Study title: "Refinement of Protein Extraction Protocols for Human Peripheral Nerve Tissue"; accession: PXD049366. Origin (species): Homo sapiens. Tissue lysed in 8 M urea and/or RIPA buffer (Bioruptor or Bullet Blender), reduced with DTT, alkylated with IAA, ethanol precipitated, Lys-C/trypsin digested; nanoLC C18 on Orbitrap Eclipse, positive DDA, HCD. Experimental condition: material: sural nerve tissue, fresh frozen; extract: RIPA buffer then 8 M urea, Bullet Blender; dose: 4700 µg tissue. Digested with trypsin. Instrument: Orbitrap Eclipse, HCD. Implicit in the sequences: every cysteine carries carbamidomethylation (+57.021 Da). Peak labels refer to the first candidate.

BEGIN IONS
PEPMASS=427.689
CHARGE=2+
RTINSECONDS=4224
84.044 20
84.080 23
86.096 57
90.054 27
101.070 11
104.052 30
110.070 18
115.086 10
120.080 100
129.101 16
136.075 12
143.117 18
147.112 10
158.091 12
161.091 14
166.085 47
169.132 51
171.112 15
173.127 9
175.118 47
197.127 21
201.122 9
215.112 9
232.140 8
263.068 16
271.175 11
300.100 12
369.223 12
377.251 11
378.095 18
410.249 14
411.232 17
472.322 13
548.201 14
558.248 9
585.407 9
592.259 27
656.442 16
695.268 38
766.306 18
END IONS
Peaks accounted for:
ion	m/z
immonium E-H2O	84.04
immonium M	104.05
immonium F	120.08
y1	166.09
b7	558.25
Potential peptides:
1. GTEAAGAMF (prob. 0.45)